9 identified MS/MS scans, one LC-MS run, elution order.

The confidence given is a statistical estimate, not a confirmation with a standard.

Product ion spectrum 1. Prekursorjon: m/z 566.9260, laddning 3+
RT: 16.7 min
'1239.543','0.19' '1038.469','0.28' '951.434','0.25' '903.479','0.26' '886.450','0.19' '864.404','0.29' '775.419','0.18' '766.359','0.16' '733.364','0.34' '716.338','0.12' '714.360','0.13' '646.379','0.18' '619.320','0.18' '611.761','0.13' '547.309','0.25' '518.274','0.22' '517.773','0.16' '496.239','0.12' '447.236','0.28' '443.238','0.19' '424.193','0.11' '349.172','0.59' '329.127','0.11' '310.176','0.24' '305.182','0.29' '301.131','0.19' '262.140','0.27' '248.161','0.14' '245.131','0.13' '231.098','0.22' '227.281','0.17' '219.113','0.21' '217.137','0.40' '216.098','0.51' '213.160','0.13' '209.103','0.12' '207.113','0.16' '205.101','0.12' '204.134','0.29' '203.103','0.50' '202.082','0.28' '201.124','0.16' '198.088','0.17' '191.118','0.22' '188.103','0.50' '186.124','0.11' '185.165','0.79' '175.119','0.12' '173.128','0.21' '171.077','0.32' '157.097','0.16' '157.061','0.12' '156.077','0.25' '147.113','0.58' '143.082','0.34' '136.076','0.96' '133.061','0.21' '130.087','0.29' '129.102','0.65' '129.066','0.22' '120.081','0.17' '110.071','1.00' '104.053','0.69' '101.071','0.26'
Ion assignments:
y_1 +K: 147.113
y_2 +Y: 310.176
y_3 +H: 447.236
y_4 +A: 518.274
y_5 +T: 619.320
y_6 +N: 733.364
y_7 +M: 864.404
y_8 +S: 951.434
y_9 +S: 1038.469
y_11 +SN: 1239.543
b_2 +NT: 216.098
y_1-H2O: 129.102
y_1-NH3: 130.087
y_6-NH3: 716.338
y_7-NH3++: 424.193
y_11-NH3++: 611.761
b_2-H2O: 198.088
b_3-H2O: 329.127
a_2: 188.103
internal LS-CO: 173.128
internal LS: 201.124
internal SN: 202.082
internal AH: 209.103
internal ML-CO: 217.137
internal ML: 245.131
internal HY: 301.131
Imm-M: 104.053
Imm-H: 110.071
Imm-Y: 136.076
Matches:
  NTMLSNSSMNTAHYK 99%
Residues the ladder does not order: N1-T2, M3-L4, S5-N6

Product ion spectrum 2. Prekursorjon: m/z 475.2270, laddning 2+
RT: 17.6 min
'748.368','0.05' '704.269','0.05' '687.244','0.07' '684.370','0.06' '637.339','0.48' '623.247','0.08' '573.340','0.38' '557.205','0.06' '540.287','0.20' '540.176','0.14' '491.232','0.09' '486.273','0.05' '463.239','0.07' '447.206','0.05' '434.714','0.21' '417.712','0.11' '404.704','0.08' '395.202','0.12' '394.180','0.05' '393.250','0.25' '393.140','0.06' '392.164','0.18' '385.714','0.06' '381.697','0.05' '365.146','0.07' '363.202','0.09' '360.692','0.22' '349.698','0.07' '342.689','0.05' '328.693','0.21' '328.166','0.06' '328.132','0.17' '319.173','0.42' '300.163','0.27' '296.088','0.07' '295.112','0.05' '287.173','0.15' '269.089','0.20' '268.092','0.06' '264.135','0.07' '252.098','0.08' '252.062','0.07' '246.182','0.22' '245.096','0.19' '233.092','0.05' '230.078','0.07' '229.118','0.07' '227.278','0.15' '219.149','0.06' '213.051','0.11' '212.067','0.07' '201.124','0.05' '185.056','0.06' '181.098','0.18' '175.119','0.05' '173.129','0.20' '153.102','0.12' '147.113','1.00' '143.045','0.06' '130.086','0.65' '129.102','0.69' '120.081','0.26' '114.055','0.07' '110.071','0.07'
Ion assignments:
y_1 +K: 147.113
y_2 +V: 246.182
y_3 +F: 393.250
y_4 +M[+15.9949]: 540.287
y_5 +P: 637.339
y_5++: 319.173
y_6++ +T[-18.0106]: 360.692
y_7++ +N: 417.712
b_2 +DN: 230.078
b_5 +T[-18.0106]PM[+15.9949]: 557.205
b_6 +F: 704.269
y_1-H2O: 129.102
y_1-NH3: 130.086
y_5-CH4SO: 573.340
y_5-CH4SO++: 287.173
y_6-CH4SO++: 328.693
y_7-CH4SO++: 385.714
b_2-H2O: 212.067
b_2-NH3: 213.051
b_3-NH3: 296.088
b_4-NH3: 393.140
b_5-NH3: 540.176
b_6-NH3: 687.244
internal T[-18.0106]P-CO: 153.102
internal T[-18.0106]P: 181.098
internal PM[+15.9949]: 245.096
internal M[+15.9949]F: 295.112
internal T[-18.0106]PM[+15.9949]: 328.132
internal PM[+15.9949]F: 392.164
internal M[+15.9949]FV: 394.180
internal PM[+15.9949]FV: 491.232
Imm-F: 120.081
Matches:
  DNT[-18.0106]PM[+15.9949]FVK 90%
Residues the ladder does not order: none

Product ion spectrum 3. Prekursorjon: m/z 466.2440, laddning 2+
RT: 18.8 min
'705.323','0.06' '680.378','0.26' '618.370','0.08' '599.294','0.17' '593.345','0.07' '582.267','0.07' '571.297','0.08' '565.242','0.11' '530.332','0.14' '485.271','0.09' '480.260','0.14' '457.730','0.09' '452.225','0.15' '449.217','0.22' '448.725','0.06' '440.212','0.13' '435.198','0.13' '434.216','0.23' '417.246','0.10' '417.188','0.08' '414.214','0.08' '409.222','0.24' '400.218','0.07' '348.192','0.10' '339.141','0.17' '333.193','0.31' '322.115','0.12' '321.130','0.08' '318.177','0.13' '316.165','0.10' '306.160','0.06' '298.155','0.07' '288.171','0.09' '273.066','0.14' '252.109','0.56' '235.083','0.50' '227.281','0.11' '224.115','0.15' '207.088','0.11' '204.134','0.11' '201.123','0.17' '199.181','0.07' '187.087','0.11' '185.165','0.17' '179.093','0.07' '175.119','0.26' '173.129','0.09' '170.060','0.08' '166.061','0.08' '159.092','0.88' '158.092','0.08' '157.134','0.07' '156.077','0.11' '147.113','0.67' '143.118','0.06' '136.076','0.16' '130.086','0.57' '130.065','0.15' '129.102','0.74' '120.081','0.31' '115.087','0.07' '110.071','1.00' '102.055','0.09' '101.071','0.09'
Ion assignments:
y_1 +K: 147.113
y_2 +W: 333.193
y_3 +F: 480.260
y_4 +L: 593.345
y_5 +S: 680.378
y_6++ +H: 409.222
b_2 +NH: 252.109
b_3 +S: 339.141
b_4 +L: 452.225
b_5 +F: 599.294
y_1-H2O: 129.102
y_1-NH3: 130.086
y_2-NH3: 316.165
y_6-H2O++: 400.218
b_2-NH3: 235.083
b_3-H2O: 321.130
b_3-NH3: 322.115
b_4-H2O: 434.216
b_4-NH3: 435.198
b_5-NH3: 582.267
a_2: 224.115
a_5: 571.297
precursor-NH3++: 457.730
internal SL-CO: 173.129
internal SL: 201.123
internal SLF: 348.192
Imm-H: 110.071
Imm-F: 120.081
Imm-W: 159.092
Matches:
  NHSLFWK 99%
Residues the ladder does not order: none

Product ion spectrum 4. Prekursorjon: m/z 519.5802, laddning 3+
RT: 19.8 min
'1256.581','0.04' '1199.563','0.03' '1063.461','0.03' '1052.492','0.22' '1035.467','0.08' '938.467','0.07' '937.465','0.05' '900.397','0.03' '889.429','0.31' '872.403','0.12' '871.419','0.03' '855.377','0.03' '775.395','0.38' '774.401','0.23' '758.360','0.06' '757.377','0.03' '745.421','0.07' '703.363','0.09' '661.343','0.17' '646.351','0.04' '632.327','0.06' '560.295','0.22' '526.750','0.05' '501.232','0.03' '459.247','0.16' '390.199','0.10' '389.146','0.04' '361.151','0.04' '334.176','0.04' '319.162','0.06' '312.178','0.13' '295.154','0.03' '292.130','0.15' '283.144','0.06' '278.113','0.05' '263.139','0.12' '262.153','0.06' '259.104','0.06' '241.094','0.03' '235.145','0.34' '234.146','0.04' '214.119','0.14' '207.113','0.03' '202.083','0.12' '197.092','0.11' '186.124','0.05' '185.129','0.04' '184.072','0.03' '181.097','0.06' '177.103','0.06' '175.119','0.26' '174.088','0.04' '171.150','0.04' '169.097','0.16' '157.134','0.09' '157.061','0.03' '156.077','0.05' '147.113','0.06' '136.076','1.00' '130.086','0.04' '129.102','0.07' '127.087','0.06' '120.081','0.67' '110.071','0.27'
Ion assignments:
y_1 +R: 175.119
y_2 +H: 312.178
y_3 +F: 459.247
y_4 +T: 560.295
y_5 +T: 661.343
y_7 +NN: 889.429
y_8 +Y: 1052.492
y_8++: 526.750
y_9 +F: 1199.563
y_10 +G: 1256.581
b_2 +VN: 214.119
y_2-NH3: 295.154
y_6-H2O: 757.377
y_6-NH3: 758.360
y_7-H2O: 871.419
y_7-NH3: 872.403
y_8-NH3: 1035.467
b_2-NH3: 197.092
b_3-H2O: 283.144
a_2: 186.124
internal NS-CO: 174.088
internal NS-H2O: 184.072
internal NS: 202.083
internal NSG-H2O: 241.094
internal NSG: 259.104
internal YN: 278.113
internal SGF: 292.130
Imm-H: 110.071
Imm-F: 120.081
Imm-Y: 136.076
Matches:
  VNSGFYNNTTFHR 99%
Residues the ladder does not order: V1-N2

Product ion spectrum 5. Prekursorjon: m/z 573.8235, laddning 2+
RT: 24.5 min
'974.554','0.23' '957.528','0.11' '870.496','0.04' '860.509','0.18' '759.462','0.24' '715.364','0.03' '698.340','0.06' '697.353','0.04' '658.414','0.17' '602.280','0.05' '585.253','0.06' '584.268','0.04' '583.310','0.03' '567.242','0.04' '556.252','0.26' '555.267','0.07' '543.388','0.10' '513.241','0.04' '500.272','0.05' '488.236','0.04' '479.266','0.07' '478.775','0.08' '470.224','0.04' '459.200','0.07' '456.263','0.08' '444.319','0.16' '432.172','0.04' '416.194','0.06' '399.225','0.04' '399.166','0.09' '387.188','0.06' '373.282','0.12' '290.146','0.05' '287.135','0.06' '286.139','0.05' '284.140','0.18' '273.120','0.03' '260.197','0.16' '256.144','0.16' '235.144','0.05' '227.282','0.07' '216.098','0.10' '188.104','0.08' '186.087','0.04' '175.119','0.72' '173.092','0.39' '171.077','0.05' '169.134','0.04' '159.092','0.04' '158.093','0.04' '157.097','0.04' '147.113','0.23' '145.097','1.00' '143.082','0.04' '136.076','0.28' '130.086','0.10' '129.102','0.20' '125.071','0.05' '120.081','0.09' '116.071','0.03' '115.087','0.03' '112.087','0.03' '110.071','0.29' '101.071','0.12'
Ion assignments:
y_1 +K: 147.113
y_2 +L: 260.197
y_3 +L: 373.282
y_4 +A: 444.319
y_5 +V: 543.388
y_6 +D: 658.414
y_7 +T: 759.462
y_8 +T: 860.509
y_9 +N: 974.554
b_2 +TA: 173.092
b_3 +N: 287.135
y_1-H2O: 129.102
y_1-NH3: 130.086
y_9-NH3: 957.528
y_9-H2O++: 478.775
y_9-NH3++: 479.266
a_2: 145.097
internal AN-CO: 158.093
internal AN: 186.087
internal NT-CO: 188.104
internal NT: 216.098
internal DVA: 286.139
internal TDVA: 387.188
internal DVAL: 399.225
internal NTTD: 432.172
Matches:
  TANTTDVALLK 99%
Residues the ladder does not order: T1-A2

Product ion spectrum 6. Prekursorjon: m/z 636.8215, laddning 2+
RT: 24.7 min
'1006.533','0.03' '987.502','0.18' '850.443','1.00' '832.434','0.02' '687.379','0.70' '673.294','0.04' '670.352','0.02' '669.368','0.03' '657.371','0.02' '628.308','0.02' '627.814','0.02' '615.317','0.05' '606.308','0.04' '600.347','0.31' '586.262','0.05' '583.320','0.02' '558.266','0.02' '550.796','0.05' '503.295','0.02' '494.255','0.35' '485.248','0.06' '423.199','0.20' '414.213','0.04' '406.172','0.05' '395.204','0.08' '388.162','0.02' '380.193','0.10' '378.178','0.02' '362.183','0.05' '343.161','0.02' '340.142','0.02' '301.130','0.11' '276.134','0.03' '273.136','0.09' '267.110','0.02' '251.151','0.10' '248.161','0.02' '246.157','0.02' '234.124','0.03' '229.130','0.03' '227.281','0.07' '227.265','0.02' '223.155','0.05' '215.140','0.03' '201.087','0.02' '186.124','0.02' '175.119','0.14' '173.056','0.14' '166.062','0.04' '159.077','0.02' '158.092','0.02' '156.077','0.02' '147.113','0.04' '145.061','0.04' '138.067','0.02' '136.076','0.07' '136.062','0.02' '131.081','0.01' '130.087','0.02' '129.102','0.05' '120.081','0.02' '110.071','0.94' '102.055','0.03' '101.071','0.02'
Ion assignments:
y_1 +R: 175.119
y_2 +A: 246.157
y_5 +SAV: 503.295
y_6 +P: 600.347
y_7 +S: 687.379
y_8 +Y: 850.443
y_9 +H: 987.502
y_9++: 494.255
y_10++ +L: 550.796
b_1 +[+43.0058]-E: 173.056
b_3 +LH: 423.199
b_4 +Y: 586.262
b_5 +S: 673.294
y_1-NH3: 158.092
y_2-NH3: 229.130
y_6-NH3: 583.320
y_7-H2O: 669.368
y_7-NH3: 670.352
y_8-H2O: 832.434
y_9-H2O++: 485.248
a_1: 145.061
a_3: 395.204
a_4: 558.266
precursor-H2O++: 627.814
precursor-NH3++: 628.308
internal SA-CO: 131.081
internal SA: 159.077
internal LH-CO: 223.155
internal LH: 251.151
internal HY-CO: 273.136
internal HY: 301.130
internal SPSA: 343.161
internal HYS: 388.162
internal LHY: 414.213
Imm-E: 102.055
Imm-H: 110.071
Imm-Y: 136.076
Matches:
  [+43.0058]-ELHYSPSAVAR 90%
Residues the ladder does not order: S7-V9

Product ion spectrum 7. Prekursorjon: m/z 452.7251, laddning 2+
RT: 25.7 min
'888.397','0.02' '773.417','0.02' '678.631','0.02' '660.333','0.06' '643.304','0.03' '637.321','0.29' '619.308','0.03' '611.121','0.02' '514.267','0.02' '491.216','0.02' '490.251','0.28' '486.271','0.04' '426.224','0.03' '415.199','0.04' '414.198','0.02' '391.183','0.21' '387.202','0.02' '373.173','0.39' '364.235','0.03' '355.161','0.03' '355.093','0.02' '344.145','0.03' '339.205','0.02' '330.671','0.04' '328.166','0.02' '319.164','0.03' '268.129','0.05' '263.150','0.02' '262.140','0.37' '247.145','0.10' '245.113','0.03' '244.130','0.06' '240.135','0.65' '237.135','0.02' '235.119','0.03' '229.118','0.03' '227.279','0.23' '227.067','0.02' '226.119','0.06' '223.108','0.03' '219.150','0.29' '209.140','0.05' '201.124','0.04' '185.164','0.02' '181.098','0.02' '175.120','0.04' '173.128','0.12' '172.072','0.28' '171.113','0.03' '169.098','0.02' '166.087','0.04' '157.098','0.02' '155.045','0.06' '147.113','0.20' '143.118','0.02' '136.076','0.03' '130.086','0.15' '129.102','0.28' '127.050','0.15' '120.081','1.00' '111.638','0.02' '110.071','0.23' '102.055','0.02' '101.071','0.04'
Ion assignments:
y_1 +K: 147.113
y_2 +D: 262.140
y_3 +E: 391.183
y_4 +V: 490.251
y_5 +F: 637.321
y_5++: 319.164
b_2 +D[-18.0106]G: 155.045
b_3 +I: 268.129
b_4 +F: 415.199
b_5 +V: 514.267
b_6 +E: 643.304
y_1-H2O: 129.102
y_1-NH3: 130.086
y_2-H2O: 244.130
y_2-NH3: 245.113
y_3-H2O: 373.173
y_5-H2O: 619.308
a_2: 127.050
a_3: 240.135
a_4: 387.202
a_5: 486.271
internal GI-CO: 143.118
internal GI: 171.113
internal VE-CO: 201.124
internal FV-CO: 219.150
internal VE: 229.118
internal FV: 247.145
internal VED: 344.145
internal FVED: 491.216
Imm-E: 102.055
Imm-F: 120.081
Matches:
  D[-18.0106]GIFVEDK 85%
  something unlisted 15%
Residues the ladder does not order: D1-G2

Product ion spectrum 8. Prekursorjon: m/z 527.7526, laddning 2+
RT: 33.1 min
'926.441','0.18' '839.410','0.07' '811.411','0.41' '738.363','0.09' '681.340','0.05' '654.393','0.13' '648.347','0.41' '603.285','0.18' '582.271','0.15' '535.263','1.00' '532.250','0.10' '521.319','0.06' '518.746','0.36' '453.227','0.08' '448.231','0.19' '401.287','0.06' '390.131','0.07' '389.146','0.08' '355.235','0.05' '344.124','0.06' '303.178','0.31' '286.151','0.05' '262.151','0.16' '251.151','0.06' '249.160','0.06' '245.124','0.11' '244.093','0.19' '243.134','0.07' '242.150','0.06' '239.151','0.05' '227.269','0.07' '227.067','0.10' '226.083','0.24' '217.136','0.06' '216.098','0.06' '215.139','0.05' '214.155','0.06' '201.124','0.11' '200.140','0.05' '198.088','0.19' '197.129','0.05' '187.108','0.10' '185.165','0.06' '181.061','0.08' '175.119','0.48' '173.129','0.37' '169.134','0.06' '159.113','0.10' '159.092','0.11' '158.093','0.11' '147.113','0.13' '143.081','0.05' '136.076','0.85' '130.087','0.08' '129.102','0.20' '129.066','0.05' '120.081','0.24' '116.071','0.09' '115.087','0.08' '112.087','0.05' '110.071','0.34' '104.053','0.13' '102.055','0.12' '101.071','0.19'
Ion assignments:
y_1 +R: 175.119
y_2 +S: 262.151
y_3 +W: 448.231
y_4 +S: 535.263
y_5 +L: 648.347
y_6 +Y: 811.411
y_7 +D: 926.441
b_2 +QD: 244.093
y_1-NH3: 158.093
y_2-NH3: 245.124
b_2-H2O: 226.083
b_2-NH3: 227.067
b_3-H2O: 389.146
b_3-NH3: 390.131
a_1: 101.071
a_2: 216.098
precursor-H2O++: 518.746
internal LS-CO: 173.129
internal LS: 201.124
Imm-R-NH3: 112.087
Imm-Y: 136.076
Imm-W: 159.092
Matches:
  QDYLSWSR 99%
Residues the ladder does not order: none

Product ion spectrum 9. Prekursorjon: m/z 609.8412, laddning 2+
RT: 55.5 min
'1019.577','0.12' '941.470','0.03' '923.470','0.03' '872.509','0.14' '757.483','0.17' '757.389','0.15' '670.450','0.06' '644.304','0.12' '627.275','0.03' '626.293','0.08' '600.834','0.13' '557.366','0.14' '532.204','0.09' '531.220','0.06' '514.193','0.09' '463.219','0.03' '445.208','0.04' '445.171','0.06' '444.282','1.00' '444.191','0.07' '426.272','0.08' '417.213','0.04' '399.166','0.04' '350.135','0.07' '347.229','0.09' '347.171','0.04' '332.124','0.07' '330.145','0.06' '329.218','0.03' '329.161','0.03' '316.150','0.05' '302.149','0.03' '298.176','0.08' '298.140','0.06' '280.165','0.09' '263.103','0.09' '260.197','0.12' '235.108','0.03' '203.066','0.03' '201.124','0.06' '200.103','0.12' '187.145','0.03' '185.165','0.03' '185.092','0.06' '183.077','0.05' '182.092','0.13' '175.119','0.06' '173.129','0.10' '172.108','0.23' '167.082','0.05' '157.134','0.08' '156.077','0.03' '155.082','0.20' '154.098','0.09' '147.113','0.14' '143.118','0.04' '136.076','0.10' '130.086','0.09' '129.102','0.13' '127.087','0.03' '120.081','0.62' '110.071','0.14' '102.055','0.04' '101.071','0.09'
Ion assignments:
y_1 +K: 147.113
y_2 +L: 260.197
y_3 +S: 347.229
y_4 +P: 444.282
y_5 +I: 557.366
y_6 +L: 670.450
y_7 +S: 757.483
y_8 +D: 872.509
y_9 +F: 1019.577
b_2 +QA: 200.103
b_3 +F: 347.171
y_1-H2O: 129.102
y_1-NH3: 130.086
y_3-H2O: 329.218
y_4-H2O: 426.272
b_2-H2O: 182.092
b_2-NH3: 183.077
b_3-H2O: 329.161
b_3-NH3: 330.145
b_4-H2O: 444.191
b_4-NH3: 445.171
b_5-H2O: 531.220
b_5-NH3: 532.204
b_6-H2O: 644.304
b_7-H2O: 757.389
b_9-H2O: 941.470
a_1: 101.071
a_2: 172.108
precursor-H2O++: 600.834
internal PS-H2O: 167.082
internal SL-CO: 173.129
internal PS: 185.092
internal SL: 201.124
internal DS: 203.066
internal FD-CO: 235.108
internal FD: 263.103
internal IPS-H2O: 280.165
internal DSL-H2O: 298.140
internal IPS: 298.176
internal DSL: 316.150
internal FDS-H2O: 332.124
internal FDS: 350.135
internal FDSL: 463.219
Imm-F: 120.081
Matches:
  QAFDSLIPSLK 99%
Residues the ladder does not order: Q1-A2

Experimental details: Proteins were cut into peptides with trypsin. Fragmentation mode: HCD.